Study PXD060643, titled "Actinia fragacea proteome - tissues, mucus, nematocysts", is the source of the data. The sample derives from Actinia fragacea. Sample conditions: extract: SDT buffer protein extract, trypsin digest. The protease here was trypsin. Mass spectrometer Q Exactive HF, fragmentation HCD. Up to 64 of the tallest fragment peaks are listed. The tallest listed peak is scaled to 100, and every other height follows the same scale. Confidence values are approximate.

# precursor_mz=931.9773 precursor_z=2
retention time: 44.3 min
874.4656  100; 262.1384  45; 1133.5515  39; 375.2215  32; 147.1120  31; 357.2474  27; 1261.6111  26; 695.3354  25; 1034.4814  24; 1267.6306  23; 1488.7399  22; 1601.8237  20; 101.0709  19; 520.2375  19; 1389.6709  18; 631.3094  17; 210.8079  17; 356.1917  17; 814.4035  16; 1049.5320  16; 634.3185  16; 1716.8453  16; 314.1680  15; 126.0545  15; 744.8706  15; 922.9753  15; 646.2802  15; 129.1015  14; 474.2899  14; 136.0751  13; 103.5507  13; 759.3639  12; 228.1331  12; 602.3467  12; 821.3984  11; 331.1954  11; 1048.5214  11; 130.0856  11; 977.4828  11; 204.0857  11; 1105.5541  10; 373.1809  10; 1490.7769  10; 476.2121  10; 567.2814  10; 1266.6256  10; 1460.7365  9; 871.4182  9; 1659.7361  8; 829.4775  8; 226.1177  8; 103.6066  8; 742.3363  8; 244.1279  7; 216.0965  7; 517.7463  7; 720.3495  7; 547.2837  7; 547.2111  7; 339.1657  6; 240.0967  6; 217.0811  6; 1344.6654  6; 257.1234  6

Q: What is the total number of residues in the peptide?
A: It contains 17 residues.

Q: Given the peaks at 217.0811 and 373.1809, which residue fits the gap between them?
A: The residue matching the gap of 156.0998 is arginine (R), residue mass 156.1011.

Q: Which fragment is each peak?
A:
  147.1120 y1 +K
  262.1384 y2 +D
  375.2215 y3 +I
  474.2899 y4 +V
  602.3467 y5 +Q
  829.4775 y7 +VQ
  1490.7769 y14
  874.4656 y16++ +TR
  217.0811 b2 +DT
  373.1809 b3 +R
  814.4035 b8
  871.4182 b9 +G
  1034.4814 b10 +Y
  517.7463 b10++
  1133.5515 b11 +V
  567.2814 b11++
  1261.6111 b12 +Q
  631.3094 b12++
  1389.6709 b13 +Q
  695.3354 b13++
  1488.7399 b14 +V
  744.8706 b14++
  1601.8237 b15 +I
  1716.8453 b16 +D
  129.1015 y1-H2O
  130.0856 y1-NH3
  244.1279 y2-H2O
  1105.5541 a11
  1460.7365 a14
  922.9753 parent-H2O++
  228.1331 internal VQ
  257.1234 internal QQ
  356.1917 internal VQQ
  101.0709 Imm-Q
  136.0751 Imm-Y

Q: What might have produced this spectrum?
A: DTRPTSGVGYVQQVIDK (0.99)

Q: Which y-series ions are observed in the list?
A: y1, y2, y3, y4, y5, y7, y14 and y16.

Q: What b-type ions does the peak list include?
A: b2, b3, b8, b9, b10, b11, b12, b13, b14, b15 and b16.

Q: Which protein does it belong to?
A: 2,3-bisphosphoglycerate-independent phosphoglycerate mutase (LOC116302246, A0A6P8IKM3, Actinia tenebrosa), residues 158 to 174.